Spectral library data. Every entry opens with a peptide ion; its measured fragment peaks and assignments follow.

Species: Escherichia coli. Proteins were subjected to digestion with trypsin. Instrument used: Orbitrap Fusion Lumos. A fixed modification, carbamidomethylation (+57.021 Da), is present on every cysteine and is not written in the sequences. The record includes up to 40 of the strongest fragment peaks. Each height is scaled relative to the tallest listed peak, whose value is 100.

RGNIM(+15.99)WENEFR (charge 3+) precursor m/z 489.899
<pre>
880.394:60 = y(6)
844.373:8
774.366:11 = b(6)
726.379:13
694.315:39 = y(5)
676.306:12 = y(5)-H2O
588.292:57 = b(5)
565.273:49 = y(4)
524.294:12 = b(5)-CH4SO
521.247:8
496.299:12
468.565:13 = p-CH4SO+++
462.891:12
451.229:8 = y(3)
441.257:100 = b(4)
419.995:50
418.995:46
413.262:29 = a(4)
412.219:18
401.985:11
400.984:9
363.692:10
341.693:16
328.173:37 = b(3)
322.187:27 = y(2)
305.161:9 = y(2)-NH3
276.134:9
232.140:8
207.134:13
197.128:8
175.119:31 = y(1)
171.113:13
170.060:11
159.092:57 = imm(W)
147.113:15
136.076:21
130.086:8
130.065:13
129.102:29
120.081:20 = imm(F)
</pre>
Probability correct: 99%